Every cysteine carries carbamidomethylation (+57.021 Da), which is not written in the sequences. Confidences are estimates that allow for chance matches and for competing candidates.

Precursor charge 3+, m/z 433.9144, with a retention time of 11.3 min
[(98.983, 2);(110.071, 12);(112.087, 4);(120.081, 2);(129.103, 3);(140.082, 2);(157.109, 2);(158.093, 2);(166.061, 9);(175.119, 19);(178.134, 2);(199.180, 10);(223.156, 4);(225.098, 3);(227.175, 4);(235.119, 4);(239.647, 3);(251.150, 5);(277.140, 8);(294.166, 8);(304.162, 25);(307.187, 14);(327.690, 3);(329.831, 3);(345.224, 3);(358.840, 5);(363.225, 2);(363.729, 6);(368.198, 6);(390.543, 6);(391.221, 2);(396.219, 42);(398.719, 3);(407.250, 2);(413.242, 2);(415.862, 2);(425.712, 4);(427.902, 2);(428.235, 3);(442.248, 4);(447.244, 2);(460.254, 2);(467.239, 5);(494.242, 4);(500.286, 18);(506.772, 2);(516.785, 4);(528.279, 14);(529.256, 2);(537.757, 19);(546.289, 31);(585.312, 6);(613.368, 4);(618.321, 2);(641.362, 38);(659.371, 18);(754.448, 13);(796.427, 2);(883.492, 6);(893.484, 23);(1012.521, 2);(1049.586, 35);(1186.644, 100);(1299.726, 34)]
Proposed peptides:
1. IHRPHLLEER | strong, 90%
2. IHRPHLELER | very weak, 10%
These differ by one swap of neighbours.
Molecular formula: C57H94N20O15
Precursor mass error: +0.5 ppm
Matched intensity: 75%
Assignments, assuming the first: 1186.644 (y9); 396.219 (y9(3+)); 641.362 (b5); 1049.586 (y8); 1299.726 (parent); 546.289 (y4); 304.162 (y2); 893.484 (y7); 175.119 (y1); 659.371 (y5); 528.279 (y4-H2O); 754.448 (b6); 110.071 (imm. H); 199.180 (int LL-CO); 294.166 (int HR); 585.312 (y9-NH3(2+)); 251.150 (b2); 516.785 (y8-NH3(2+)); 235.119 (int PH); 613.368 (a5); 223.156 (a2); 227.175 (int LL); 112.087 (imm. R-NH3); 428.235 (parent-NH3(3+)); 398.719 (y6(2+)); 158.093 (y1-NH3); 796.427 (y6); 407.250 (b3); 447.244 (y7(2+)); 157.109 (y1-H2O); 391.221 (int HRP)

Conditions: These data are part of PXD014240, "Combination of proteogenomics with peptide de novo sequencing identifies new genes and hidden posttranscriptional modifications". This sample is of Sordaria macrospora origin. Sample conditions: strain: R19027 (wild type); genotype: wild type; genome: PRJNA391581; material: mycelium; time: 7 days; medium: BMM liquid medium; method: trypsin digestion, pH 8. enzyme=trypsin.